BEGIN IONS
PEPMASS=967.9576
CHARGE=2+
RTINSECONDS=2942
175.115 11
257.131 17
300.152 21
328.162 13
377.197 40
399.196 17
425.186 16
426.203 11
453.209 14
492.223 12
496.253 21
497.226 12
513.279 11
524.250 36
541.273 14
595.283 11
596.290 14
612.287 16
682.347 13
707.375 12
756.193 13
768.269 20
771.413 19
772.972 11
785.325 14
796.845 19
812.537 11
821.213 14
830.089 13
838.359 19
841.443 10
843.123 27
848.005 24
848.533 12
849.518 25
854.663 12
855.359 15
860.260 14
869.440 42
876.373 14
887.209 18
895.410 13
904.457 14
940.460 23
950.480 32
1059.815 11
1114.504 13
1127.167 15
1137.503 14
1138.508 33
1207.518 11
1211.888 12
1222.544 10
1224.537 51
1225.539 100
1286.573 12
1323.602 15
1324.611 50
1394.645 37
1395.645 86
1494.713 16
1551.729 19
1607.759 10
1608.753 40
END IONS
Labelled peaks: b4 328.162; y3 377.197; y4 492.223; a7 513.279; b7-NH3 524.250; b7 541.273; b8-NH3 595.283; y7 838.359; y10 1137.503; y11-NH3 1207.518; y11 1224.537; y12 1323.602; y13 1394.645; y16 1607.759
Ranked matches:
  AANAGGVAVSGLEMSQN[Deamidated]AMR | probable, 90%
Mods: deamidation on N17
Monoisotopic mass: 1933.8986 Da
Precursor mass error: +1.1 ppm
Bond coverage: 8 of 19
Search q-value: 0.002
Source protein: glutamate dehydrogenase (NADP(+)) (TGME49_293180, A0A125YZM4)
Residues: 500-519
Taxon: Toxoplasma gondii
Neutral mass: 1933.901 Da
Order not fixed by the main ion series: A1-A4, G5-V7, G11-E13, M14-Q16, A18-R20

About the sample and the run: The sample was sourced from Toxoplasma gondii ME49. Conditions of this sample: extract: streptavidin enrichment of biotinylated proteins, in-gel tryptic digest. The peptides come from proteins digested with trypsin.